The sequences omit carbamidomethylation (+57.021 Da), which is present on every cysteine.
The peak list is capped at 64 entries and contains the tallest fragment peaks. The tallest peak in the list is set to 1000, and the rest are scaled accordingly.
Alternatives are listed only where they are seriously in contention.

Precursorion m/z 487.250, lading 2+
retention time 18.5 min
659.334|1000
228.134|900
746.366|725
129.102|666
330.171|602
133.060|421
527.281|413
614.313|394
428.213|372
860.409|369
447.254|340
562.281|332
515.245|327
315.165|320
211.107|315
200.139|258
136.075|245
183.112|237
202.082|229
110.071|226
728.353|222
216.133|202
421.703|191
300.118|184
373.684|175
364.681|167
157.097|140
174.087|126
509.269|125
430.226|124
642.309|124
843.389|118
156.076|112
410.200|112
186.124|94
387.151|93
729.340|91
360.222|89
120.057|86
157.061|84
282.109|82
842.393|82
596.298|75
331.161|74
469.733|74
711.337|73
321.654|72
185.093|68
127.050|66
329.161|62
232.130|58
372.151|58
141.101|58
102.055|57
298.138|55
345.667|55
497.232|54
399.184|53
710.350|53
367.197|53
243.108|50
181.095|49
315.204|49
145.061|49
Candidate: INSPN(deam)SKVN - confident
Elemental formula: C40H68N12O16
Calculated mass: 972.4876 Da
Cleavages seen: 8 of 8
Protein's organism: Homo sapiens
Observed mass: 972.485 Da
Assigned peaks:
659.334,y_6
228.134,b_2
746.366,y_7
330.171,y_6^2
133.060,y_1
527.281,PN(deam)SKV internal
428.213,PN(deam)SK internal
860.409,y_8
447.254,y_4
562.281,y_5
315.165,b_3
211.107,b_2-NH3
200.139,a_2
202.082,NS internal
728.353,y_7-H2O
216.133,SK internal
421.703,y_8-H2O^2
300.118,SPN(deam) internal
373.684,y_7^2
364.681,y_7-H2O^2
157.097,SP-CO internal
174.087,NS-CO internal
430.226,y_4-NH3
642.309,y_6-NH3
843.389,y_8-NH3
387.151,SPN(deam)S internal
729.340,y_7-NH3
360.222,y_3
282.109,SPN(deam)-H2O internal
842.393,y_8-H2O
331.161,N(deam)SK internal
321.654,y_6-NH3^2
185.093,SP internal
232.130,y_2
298.138,b_3-NH3
315.204,SKV internal

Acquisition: The sample was obtained from Homo sapiens. Tandem mass spectra were obtained by HCD.